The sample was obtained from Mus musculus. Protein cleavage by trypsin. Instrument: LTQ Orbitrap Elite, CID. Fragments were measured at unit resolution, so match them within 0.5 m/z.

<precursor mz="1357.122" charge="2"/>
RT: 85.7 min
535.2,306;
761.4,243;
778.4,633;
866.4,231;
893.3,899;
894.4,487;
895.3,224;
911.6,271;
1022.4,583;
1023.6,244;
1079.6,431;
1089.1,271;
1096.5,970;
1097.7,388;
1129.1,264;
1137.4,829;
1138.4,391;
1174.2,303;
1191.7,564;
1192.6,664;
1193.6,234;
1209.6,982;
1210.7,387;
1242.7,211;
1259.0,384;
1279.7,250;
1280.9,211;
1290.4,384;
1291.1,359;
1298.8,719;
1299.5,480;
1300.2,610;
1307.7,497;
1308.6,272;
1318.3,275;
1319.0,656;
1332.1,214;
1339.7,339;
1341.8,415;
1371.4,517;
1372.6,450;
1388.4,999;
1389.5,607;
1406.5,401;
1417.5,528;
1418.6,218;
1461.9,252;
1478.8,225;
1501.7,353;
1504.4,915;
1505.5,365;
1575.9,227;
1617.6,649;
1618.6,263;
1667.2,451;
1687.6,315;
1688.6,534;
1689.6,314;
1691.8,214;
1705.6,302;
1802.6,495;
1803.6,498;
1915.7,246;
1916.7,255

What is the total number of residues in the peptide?
The peptide is 23 residues long.

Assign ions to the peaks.
y4 at 535.2; y6 at 778.4; y7 at 893.3; y8 at 1022.4; y9 at 1137.4; y11 at 1417.5; y12 at 1504.4; y13 at 1617.6; y14 at 1688.6; y15 at 1802.6; y16 at 1915.7; y18++ at 1079.6; y19++ at 1129.1; b8 at 911.6; b10 at 1096.5; b11 at 1209.6; b15 at 1691.8; y12-H3PO4 at 1406.5; b12-NH3 at 1279.7; b14-H3PO4 at 1478.8; y7 isotope at 894.4; y8 isotope at 1023.6; b10 isotope at 1097.7; y9 isotope at 1138.4; b11 isotope at 1210.7; b12-NH3 isotope at 1280.9; y11 isotope at 1418.6; y12 isotope at 1505.5; y13 isotope at 1618.6; y14 isotope at 1689.6; y15 isotope at 1803.6; y16 isotope at 1916.7

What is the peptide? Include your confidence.
ITEIVNQLNALSS(+79.97)LDEDQDDC(+57.02)IK, fairly confident

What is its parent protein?
EH domain-binding protein 1 (Ehbp1, Q69ZW3), residues 210 to 232.